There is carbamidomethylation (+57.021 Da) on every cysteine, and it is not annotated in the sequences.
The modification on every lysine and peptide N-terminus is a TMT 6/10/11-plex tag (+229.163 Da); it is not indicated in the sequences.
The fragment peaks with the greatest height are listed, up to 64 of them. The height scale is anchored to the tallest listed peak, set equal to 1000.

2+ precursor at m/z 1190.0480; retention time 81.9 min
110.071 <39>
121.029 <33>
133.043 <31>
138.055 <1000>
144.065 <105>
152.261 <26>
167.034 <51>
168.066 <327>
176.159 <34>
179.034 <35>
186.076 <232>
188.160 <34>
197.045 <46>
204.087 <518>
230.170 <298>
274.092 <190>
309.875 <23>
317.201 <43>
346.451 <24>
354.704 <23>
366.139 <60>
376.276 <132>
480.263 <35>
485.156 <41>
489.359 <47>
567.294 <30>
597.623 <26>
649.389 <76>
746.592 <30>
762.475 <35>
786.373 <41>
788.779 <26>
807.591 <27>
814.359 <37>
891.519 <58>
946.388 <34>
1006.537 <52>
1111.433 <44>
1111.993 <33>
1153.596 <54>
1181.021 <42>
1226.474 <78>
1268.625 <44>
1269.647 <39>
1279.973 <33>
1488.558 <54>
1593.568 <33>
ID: SYSSCCHDFDELCLK
Assignment confidence: 99%
Modifications: only the fixed ones; Molecular formula: C95[13C]8H157N23[15N]2O33S3; Calculated mass: 2378.0747 Da; Precursor mass error: +2.8 ppm; Explained intensity: 28%; Cleavages seen: 12 of 14; Protein: Autotaxin (ENPP2, A0A8C0YTW1); Location: 177-191; Protein's organism: Canis lupus; Neutral mass: 2378.081 Da; Residues whose order the peaks leave open: S4-C5, C6-H7
Explained peaks: 376.276 [y1]; 489.359 [y2]; 649.389 [y3]; 762.475 [y4]; 891.519 [y5]; 1006.537 [y6]; 1153.596 [y7]; 1268.625 [y8]; 317.201 [b1]; 480.263 [b2]; 567.294 [b3]; 814.359 [b5]; 1111.433 [b7]; 1226.474 [b8]; 1488.558 [b10]; 1181.021 [prec-H2O++]; 110.071 [Imm-H]; 133.043 [Imm-C(cam)]; 230.170 [intact tag]

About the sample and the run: The biological material was derived from Canis lupus familiaris. Proteins were proteolysed with trypsin. Instrument = Q Exactive Plus.